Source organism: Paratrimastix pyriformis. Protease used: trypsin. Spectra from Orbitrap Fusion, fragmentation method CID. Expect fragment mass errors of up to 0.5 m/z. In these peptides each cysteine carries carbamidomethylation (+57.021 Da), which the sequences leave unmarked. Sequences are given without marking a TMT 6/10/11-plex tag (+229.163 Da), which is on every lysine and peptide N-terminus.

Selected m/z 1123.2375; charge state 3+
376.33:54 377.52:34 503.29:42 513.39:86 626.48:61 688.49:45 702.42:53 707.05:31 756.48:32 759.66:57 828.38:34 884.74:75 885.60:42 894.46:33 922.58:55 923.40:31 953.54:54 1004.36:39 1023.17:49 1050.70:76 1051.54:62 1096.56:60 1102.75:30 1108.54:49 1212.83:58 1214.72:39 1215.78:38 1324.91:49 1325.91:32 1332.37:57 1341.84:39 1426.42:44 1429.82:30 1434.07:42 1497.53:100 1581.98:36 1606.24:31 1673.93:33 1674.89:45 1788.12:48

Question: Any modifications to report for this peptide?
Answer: No modifications to list.

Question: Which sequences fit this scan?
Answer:
1. ASDQAGYQYTDDEIGSILDLVEEIHK [very strong]

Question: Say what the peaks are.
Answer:
513.39,y2
1050.70,b8
884.74,y5
1051.54,b8 M+1
626.48,y3
1096.56,y7
922.58,b7 or b15 2+
376.33,y1
702.42,b5
1324.91,y9
503.29,b3
885.60,y5 M+1
1581.98,y12
828.38,b13-H2O 2+
1673.93,b13
1325.91,y9 M+1
1429.82,b11

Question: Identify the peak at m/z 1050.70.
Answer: The peak at m/z 1050.70 is the ion b8, which here means the first 8 residues (ASDQAGYQ), charge 1+.

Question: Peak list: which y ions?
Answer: y1, y2, y3, y5, y7, y9 and y12.

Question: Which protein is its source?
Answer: Wiskott-Aldrich syndrome protein (PAPYR_4747, A0ABQ8UJ31), residues 213 to 238.

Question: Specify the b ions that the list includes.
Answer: b3, b5, b8, b11 and b13.